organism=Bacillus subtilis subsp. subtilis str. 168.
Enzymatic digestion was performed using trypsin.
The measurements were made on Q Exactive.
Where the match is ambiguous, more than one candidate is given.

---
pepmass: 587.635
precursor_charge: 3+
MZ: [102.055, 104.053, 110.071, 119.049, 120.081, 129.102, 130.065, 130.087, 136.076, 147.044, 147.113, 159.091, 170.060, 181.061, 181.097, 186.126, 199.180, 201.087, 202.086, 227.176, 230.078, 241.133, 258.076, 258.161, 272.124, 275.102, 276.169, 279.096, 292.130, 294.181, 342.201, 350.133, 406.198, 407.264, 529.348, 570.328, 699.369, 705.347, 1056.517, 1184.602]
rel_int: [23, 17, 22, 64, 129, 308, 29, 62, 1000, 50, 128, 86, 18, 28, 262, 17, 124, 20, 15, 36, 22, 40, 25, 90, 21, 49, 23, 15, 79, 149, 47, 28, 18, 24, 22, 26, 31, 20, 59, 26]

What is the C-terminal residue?
K, lysine.

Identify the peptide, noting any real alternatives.
YQWVKDELEYLFK
Probability: 0.99
Next best: n/a

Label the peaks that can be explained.
102.055 (E immonium); 120.081 (F immonium); 129.102 (y1-H2O); 130.087 (y1-NH3); 136.076 (Y immonium); 147.113 (y1); 159.091 (W immonium); 275.102 (b2-NH3); 276.169 (y2-H2O); 292.130 (b2); 294.181 (y2); 406.198 (internal-LEY); 407.264 (y3); 570.328 (y4); 699.369 (y5); 1056.517 (y8); 1184.602 (y9)

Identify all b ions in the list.
b2.

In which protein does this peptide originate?
1-deoxy-D-xylulose-5-phosphate synthase (dxs, P54523), residues 197 to 209.

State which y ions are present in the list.
y1, y2, y3, y4, y5, y8 and y9.